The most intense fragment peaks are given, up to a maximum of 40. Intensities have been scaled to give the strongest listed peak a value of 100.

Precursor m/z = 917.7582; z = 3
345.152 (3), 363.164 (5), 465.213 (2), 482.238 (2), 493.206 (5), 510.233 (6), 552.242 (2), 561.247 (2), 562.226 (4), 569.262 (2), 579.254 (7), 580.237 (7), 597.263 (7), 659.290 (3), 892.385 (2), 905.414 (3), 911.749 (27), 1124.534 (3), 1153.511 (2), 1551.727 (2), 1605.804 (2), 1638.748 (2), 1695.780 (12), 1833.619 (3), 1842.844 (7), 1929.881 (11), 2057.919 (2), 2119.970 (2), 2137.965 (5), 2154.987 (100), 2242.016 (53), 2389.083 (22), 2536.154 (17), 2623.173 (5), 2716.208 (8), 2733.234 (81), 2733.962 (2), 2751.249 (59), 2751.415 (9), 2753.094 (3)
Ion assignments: 345.152 = b3-H2O, 363.164 = b3, 482.238 = a4, 493.206 = b4-NH3, 510.233 = b4, 579.254 = b5-H2O, 580.237 = b5-NH3, 597.263 = b5, 892.385 = b8-NH3, 911.749 = parent-H2O+++, 1153.511 = y9, 1551.727 = y13, 1638.748 = y14, 1695.780 = y15, 1842.844 = y16, 1929.881 = y17, 2057.919 = y18, 2137.965 = y19-NH3, 2154.987 = y19, 2242.016 = y20, 2389.083 = y21, 2536.154 = y22, 2623.173 = y23, 2751.249 = parent
Proposed sequence: QSFFSPQSFGSGELVC(+57.02)GERPMFEK (confidence 0.99)
Chemical formula: C122H179N31O38S2
Share of listed intensity explained: 74%
Bond coverage: 12 of 23
Measured neutral mass: 2750.253 Da
Order not shown by the fragments: G12-V15, C16-K24

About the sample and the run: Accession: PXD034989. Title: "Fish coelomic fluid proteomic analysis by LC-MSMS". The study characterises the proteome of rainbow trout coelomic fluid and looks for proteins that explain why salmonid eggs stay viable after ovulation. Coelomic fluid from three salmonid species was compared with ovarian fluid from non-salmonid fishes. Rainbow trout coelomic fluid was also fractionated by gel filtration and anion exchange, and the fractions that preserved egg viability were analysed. Proteins were digested with trypsin. MS/MS acquired on timsTOF Pro.